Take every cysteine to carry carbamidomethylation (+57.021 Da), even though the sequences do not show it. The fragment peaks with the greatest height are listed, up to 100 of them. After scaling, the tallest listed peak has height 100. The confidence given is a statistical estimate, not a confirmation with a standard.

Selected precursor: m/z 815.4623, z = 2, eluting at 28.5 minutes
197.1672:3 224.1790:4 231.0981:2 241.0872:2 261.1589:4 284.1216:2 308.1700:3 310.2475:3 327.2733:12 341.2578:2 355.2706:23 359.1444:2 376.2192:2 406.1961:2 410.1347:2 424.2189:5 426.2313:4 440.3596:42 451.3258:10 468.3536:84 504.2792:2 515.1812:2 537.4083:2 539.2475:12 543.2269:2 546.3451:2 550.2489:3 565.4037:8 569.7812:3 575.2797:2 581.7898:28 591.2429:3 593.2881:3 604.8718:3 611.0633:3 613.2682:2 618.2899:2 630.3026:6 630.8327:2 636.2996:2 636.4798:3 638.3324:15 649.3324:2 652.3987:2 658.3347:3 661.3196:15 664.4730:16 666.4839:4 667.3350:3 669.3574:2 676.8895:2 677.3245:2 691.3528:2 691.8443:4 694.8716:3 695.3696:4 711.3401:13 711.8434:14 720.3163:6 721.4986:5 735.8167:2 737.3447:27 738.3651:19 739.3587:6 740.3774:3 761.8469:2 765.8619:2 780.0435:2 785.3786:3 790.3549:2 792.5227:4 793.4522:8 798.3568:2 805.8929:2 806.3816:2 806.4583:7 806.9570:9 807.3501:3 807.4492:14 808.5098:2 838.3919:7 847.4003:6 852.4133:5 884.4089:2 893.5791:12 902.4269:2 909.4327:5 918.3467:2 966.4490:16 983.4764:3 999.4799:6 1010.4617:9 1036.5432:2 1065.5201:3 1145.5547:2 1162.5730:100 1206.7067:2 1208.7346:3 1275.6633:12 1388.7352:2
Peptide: KIILPVGATPTDYNK
Match confidence: 99%
Chemical formula: C75H124N18O22
Bond coverage: 11 of 14
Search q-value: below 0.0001
Precursor neutral mass: 1628.910 Da
Order taken from the database: K1-I2, P10-T11, N14-K15
Matched peaks:
m/z 224.1790: b2-H2O
m/z 261.1589: y2
m/z 327.2733: a3
m/z 355.2706: b3
m/z 424.2189: y3
m/z 426.2313: int PVGAT
m/z 440.3596: a4
m/z 451.3258: b4-NH3
m/z 468.3536: b4
m/z 537.4083: a5
m/z 539.2475: y4
m/z 546.3451: b11^2
m/z 565.4037: b5
m/z 581.7898: y11^2
m/z 591.2429: int PTDYN
m/z 636.4798: a6
m/z 638.3324: y12^2
m/z 664.4730: b6
m/z 694.8716: y13^2
m/z 695.3696: y13^2 13C
m/z 720.3163: y6-NH3
m/z 721.4986: b7
m/z 737.3447: y6
m/z 792.5227: b8
m/z 806.4583: parent-H2O^2
m/z 806.9570: parent-NH3^2
m/z 838.3919: y7
m/z 893.5791: b9
m/z 909.4327: y8
m/z 966.4490: y9
m/z 1065.5201: y10
m/z 1145.5547: y11-NH3
m/z 1162.5730: y11
m/z 1206.7067: b12
m/z 1275.6633: y12
m/z 1388.7352: y13

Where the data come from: Organism(s): Flavobacterium sp. F52. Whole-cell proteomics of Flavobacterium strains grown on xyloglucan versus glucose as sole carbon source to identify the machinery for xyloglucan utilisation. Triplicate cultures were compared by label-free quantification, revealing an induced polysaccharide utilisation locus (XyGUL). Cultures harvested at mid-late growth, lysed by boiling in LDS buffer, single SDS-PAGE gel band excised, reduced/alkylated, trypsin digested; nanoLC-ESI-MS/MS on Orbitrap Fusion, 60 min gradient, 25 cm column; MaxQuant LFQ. Sample details: strain: DSM2064 (UW101); material: whole cells; medium: minimal A medium with xyloglucan. The digesting enzyme was trypsin. The peptides were measured on Orbitrap Fusion.